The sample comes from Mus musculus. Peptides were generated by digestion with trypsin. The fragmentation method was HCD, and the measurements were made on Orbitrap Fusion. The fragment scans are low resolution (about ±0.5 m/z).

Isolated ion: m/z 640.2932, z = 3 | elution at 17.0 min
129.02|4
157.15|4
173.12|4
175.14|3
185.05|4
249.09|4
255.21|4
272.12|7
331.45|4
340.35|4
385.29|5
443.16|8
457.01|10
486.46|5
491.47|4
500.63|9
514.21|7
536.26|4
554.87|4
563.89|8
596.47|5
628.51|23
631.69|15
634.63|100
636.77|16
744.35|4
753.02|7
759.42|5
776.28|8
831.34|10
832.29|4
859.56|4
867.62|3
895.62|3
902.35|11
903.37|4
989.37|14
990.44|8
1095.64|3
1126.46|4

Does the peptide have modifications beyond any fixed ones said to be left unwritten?
No modifications to list.

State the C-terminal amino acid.
Arginine, R.

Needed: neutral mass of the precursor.
Subtract 1.00728 from the m/z and multiply the result by 3: 1917.858 Da.

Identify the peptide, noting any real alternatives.
#1 QGGGDHQIHSASDDEIPR (near certain)

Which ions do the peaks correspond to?
  157.15 y1-H2O
  175.14 y1
  272.12 y2
  385.29 y3
  500.63 b10-NH3^2+ or b10-H2O^2+
  514.21 y4
  554.87 y10-H2O^2+
  563.89 y10^2+
  634.63 precursor-H2O^3+
  636.77 b13-H2O^2+
  744.35 y6
  753.02 y13^2+
  776.28 b8-NH3
  831.34 y7
  832.29 y7 13C
  867.62 y16^2+
  902.35 y8
  903.37 y8 13C
  989.37 y9
  990.44 y9 13C
  1126.46 y10

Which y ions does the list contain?
y1, y2, y3, y4, y6, y7, y8, y9, y10, y13 and y16.

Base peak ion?
The peak at m/z 634.63 comes from precursor-H2O^3+, that is, the whole peptide after loss of water.

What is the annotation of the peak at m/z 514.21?
Identity of m/z 514.21: y4 - the last 4 residues (EIPR), charge 1+.

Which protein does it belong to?
BTB/POZ domain-containing protein 8 (Btbd8, D3YUB6), residues 1286 to 1303; number of other genes with the same peptide: 1.